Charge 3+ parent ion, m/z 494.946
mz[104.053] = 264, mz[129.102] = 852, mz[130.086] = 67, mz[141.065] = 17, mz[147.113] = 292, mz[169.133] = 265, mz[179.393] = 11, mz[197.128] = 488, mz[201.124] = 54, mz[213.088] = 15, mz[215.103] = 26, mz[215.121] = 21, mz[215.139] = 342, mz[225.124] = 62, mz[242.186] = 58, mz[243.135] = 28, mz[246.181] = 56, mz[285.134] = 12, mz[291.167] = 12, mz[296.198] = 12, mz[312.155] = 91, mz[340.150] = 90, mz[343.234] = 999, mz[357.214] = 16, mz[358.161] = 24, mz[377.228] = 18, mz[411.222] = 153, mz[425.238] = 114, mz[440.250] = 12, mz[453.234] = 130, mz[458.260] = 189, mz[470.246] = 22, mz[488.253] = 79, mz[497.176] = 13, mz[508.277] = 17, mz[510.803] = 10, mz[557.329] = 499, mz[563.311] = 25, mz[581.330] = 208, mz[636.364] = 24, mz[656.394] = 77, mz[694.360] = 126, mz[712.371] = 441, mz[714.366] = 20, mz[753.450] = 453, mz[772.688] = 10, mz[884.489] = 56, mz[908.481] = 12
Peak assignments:
- 147.113: y1
- 246.181: y2
- 343.234: y3
- 458.260: y4
- 557.329: y5
- 656.394: y6
- 753.450: y7
- 377.228: y7++
- 884.489: y8
- 243.135: b2
- 358.161: b3
- 129.102: y1-H2O
- 130.086: y1-NH3
- 440.250: y4-H2O
- 225.124: b2-H2O
- 340.150: b3-H2O
- 453.234: b4-H2O
- 581.330: b5-H2O
- 291.167: b5-H2O++
- 712.371: b6-H2O
- 215.139: a2
- 169.133: internal-PV-CO
- 197.128: internal-PV
- 213.088: internal-DP
- 215.103: internal-VD
- 242.186: internal-LK
- 296.198: internal-PVV
- 312.155: internal-VDP
- 357.214: internal-DLK
- 411.222: internal-PVVD
- 488.253: internal-DLKM
- 508.277: internal-PVVDP
- 104.053: imm M
Interpretation: ELDLKMPVVDPVK
Assignment confidence: 99%
PTMs: none; Intensity explained: 93%; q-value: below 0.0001; Organism: Nitrososphaera viennensis; Measured neutral mass: 1481.816 Da; Order taken from the database: E1-L2, L4-K5

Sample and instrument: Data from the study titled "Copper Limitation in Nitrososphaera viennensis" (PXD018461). The sample was sourced from Nitrososphaera viennensis EN76. Conditions of this sample: strain: EN76; material: cells; treatment: copper limitation (TETA chelator); time: 13 days; extract: TRIzol protein extract. Proteins were digested with trypsin. Spectra were acquired on Q Exactive Plus. These are deconvoluted peaks, so an ion of higher charge, the precursor included, can appear at its 1+ m/z.